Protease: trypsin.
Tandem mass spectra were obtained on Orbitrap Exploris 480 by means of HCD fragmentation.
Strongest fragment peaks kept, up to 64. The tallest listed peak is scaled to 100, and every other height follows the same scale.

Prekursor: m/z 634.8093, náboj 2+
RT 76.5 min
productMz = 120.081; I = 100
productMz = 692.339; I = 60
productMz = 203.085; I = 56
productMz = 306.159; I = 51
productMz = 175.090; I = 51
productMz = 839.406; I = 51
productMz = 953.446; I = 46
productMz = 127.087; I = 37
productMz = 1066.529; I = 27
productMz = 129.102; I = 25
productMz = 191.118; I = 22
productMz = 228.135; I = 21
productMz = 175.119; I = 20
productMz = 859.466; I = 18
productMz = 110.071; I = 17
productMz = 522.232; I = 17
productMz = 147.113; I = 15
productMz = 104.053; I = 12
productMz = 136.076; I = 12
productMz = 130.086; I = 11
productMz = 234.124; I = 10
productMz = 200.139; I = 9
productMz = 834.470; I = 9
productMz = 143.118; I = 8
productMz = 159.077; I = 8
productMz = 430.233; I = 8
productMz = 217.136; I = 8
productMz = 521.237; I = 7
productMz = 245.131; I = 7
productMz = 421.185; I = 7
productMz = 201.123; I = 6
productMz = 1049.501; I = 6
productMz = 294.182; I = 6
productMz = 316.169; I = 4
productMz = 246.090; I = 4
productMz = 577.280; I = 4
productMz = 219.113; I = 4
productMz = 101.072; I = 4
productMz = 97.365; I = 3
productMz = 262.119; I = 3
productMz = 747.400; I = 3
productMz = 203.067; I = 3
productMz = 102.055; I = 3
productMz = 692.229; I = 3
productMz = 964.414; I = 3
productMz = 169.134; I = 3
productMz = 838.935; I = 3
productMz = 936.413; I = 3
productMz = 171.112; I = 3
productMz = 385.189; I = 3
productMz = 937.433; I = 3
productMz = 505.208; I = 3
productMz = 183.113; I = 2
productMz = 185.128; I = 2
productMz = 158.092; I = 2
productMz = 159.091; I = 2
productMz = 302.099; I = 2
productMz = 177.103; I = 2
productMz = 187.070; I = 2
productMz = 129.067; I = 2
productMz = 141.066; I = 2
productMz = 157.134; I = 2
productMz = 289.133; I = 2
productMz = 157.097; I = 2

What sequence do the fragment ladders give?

A precursor at m/z 634.8093 with charge 2+ means a neutral mass of 1267.604 Da.

Here is the y series, read from the C-terminus and starting from water plus a proton (19.018):
y1 175.119: +156.101 = R
y2 306.159: +131.040 = M
y3 421.185: +115.026 = D
y4 522.232: +101.047 = T
y6 692.339: +170.107 = a gap (could be A + V, or G + L/I, in either order)
y7 839.406: +147.067 = F
y8 953.446: +114.040 = N
y9 1066.529: +113.083 = L/I
Step from the last y ion to MH+: 202.08 = a gap (could be A + M, or C + V, or T + T, in either order)

With a proton (1.007) as the starting point, the b ladder from the N-terminus reads:
b2 203.085: +202.078 = a gap (could be A + M, or C + V, or D + S, or T + T, in either order)
b3 316.169: +113.084 = L/I
b5 577.280: +261.111 = a gap (could be F + N, in either order)

Sequence with mass gaps: [202.078]LNF[170.107]TDMR. Leu and Ile weigh the same, so both are written L.

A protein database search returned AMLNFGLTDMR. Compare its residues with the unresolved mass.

AM weighs 202.078, for the gap of 202.078.
GL weighs 170.106, for the gap of 170.107.
Whole peptide: calculated 1267.605 Da, measured 1267.604.

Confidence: confident, 99%
Matched peaks: imm(F) at 120.081, y6 at 692.339, b2 at 203.085, y2 at 306.159, a2 at 175.090, y7 at 839.406, y8 at 953.446, y9 at 1066.529, int LN at 228.135, y1 at 175.119, y4 at 522.232, imm(M) at 104.053, int NF-28 at 234.124, int LN-28 at 200.139, int GL-28 at 143.118, int ML-28 at 217.136, int ML at 245.131, y3 at 421.185, y9-17 at 1049.501, b3 at 316.169, b5 at 577.280, int NF at 262.119, y8-17 at 936.413, int GL at 171.112, y4-17 at 505.208, y1-17 at 158.092, y2-17 at 289.133